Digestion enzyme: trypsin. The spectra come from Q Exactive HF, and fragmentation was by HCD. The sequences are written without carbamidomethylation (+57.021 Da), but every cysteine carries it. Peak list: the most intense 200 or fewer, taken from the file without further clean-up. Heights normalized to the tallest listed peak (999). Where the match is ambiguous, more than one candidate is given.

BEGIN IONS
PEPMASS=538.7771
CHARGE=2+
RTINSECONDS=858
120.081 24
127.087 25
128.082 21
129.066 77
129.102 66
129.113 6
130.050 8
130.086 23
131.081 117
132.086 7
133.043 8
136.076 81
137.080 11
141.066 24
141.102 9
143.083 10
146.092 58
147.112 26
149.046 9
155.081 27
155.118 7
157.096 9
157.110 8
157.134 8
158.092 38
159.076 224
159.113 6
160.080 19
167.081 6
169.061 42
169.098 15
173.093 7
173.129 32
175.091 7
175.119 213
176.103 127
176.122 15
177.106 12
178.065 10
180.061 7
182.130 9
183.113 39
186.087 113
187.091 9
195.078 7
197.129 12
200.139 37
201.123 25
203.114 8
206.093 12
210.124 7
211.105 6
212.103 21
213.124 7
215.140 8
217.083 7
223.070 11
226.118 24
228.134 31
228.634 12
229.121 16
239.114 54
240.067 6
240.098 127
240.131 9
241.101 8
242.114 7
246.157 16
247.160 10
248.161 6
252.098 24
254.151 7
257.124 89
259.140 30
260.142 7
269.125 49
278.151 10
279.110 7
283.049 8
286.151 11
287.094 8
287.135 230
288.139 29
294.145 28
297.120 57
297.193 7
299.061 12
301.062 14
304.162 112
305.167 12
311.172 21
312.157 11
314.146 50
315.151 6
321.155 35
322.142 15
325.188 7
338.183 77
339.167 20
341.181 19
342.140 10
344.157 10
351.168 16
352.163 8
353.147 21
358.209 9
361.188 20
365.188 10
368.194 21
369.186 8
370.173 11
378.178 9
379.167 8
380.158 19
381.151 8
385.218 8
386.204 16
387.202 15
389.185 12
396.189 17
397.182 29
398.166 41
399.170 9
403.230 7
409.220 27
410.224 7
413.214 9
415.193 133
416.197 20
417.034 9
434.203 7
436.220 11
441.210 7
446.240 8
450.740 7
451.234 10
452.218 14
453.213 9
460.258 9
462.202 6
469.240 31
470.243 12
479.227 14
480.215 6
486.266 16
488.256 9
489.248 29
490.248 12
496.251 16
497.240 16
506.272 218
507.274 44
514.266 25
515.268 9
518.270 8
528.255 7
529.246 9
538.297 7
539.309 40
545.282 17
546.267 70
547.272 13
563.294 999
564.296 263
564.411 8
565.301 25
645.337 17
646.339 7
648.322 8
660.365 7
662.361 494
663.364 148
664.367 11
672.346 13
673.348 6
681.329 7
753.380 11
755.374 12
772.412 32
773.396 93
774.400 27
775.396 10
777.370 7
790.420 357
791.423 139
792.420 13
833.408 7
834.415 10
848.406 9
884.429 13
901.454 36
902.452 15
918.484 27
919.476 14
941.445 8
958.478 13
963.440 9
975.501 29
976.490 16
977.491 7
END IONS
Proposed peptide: TGQQVGPAYR
Confidence: confident
Modifications: none
Intensity explained: 72%
Measured neutral mass: 1075.540 Da
Peaks accounted for: 127.087 (int. GP-CO) | 129.102 (int. VG-CO) | 129.113 (immonium R) | 131.081 (a2) | 132.086 (a2 isotope) | 136.076 (immonium Y) | 137.080 (immonium Y isotope) | 141.066 (b2-H2O) | 141.102 (int. PA-CO) | 155.081 (int. GP) | 157.096 (int. VG) | 157.110 (y1-H2O) | 158.092 (y1-NH3) | 159.076 (b2) | 160.080 (b2 isotope) | 169.098 (int. PA) | 175.119 (y1) | 176.122 (y1 isotope) | 186.087 (int. GQ) | 187.091 (int. GQ isotope) | 200.139 (int. QV-CO) | 226.118 (int. GPA) | 228.134 (int. QV) | 254.151 (int. VGP) | 257.124 (int. QQ) | 259.140 (a3) | 260.142 (a3 isotope) | 269.125 (b3-H2O) | 287.135 (b3) | 288.139 (b3 isotope) | 314.146 (int. GQQ) | 315.151 (int. GQQ isotope) | 321.155 (y2-NH3) | 325.188 (int. VGPA) | 338.183 (y2) | 387.202 (y7-NH3++) | 389.185 (int. GPAY) | 397.182 (b4-H2O) | 398.166 (b4-NH3) | 399.170 (b4-NH3 isotope) | 409.220 (y3) | 410.224 (y3 isotope) | 413.214 (int. GQQV) | 415.193 (b4) | 416.197 (b4 isotope) | 451.234 (y8-NH3++) | 486.266 (a5) | 488.256 (y9++) | 489.248 (y4-NH3) | 490.248 (y4-NH3 isotope) | 496.251 (b5-H2O) | 497.240 (b5-NH3) | 506.272 (y4) | 507.274 (y4 isotope) | 514.266 (b5) | 515.268 (b5 isotope) | 546.267 (y5-NH3) | 547.272 (y5-NH3 isotope) | 563.294 (y5) | 564.296 (y5 isotope) | 565.301 (y5 2nd isotope) | 645.337 (y6-NH3) | 646.339 (y6-NH3 isotope) | 662.361 (y6) | 663.364 (y6 isotope) | 664.367 (y6 2nd isotope) | 773.396 (y7-NH3) | 774.400 (y7-NH3 isotope) | 790.420 (y7) | 791.423 (y7 isotope) | 792.420 (y7 2nd isotope) | 884.429 (b9-H2O) | 901.454 (y8-NH3) | 902.452 (y8-NH3 isotope) | 918.484 (y8) | 958.478 (y9-NH3) | 975.501 (y9)